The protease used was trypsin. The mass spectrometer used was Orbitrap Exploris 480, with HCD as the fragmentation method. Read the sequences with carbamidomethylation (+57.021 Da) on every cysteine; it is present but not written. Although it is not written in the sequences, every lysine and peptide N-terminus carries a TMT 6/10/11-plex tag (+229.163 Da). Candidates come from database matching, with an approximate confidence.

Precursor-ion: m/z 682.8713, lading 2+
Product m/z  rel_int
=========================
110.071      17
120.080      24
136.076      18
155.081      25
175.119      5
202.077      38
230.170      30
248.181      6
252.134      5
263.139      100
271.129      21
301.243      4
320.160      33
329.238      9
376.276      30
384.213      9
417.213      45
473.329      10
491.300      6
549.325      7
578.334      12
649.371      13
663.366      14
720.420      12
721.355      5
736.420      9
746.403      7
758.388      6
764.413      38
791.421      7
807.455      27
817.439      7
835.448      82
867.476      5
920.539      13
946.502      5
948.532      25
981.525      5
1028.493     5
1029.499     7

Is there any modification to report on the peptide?
Modifications to report: none.

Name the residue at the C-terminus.
Phenylalanine (F)

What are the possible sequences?
1) VGYNTAIPGPF (confidence 99%)

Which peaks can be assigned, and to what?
{"120.080": "imm F", "136.076": "imm Y", "155.081": "internal PG", "230.170": "tag ion", "252.134": "internal PGP", "263.139": "y2", "301.243": "a1", "320.160": "y3", "329.238": "b1", "417.213": "y4", "549.325": "b3", "663.366": "b4", "736.420": "a5", "746.403": "b5-H2O", "764.413": "b5", "807.455": "a6", "817.439": "b6-H2O", "835.448": "b6", "920.539": "a7", "948.532": "b7"}

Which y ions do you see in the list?
y2, y3 and y4.

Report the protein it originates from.
DUF1573 domain-containing protein (EU348_05225, A0A411DJT0, Chryseobacterium indologenes), residues 85 to 95.

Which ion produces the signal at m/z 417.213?
It is y4 at m/z 417.213: the last 4 residues (PGPF), charge 1+.

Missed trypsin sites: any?
None.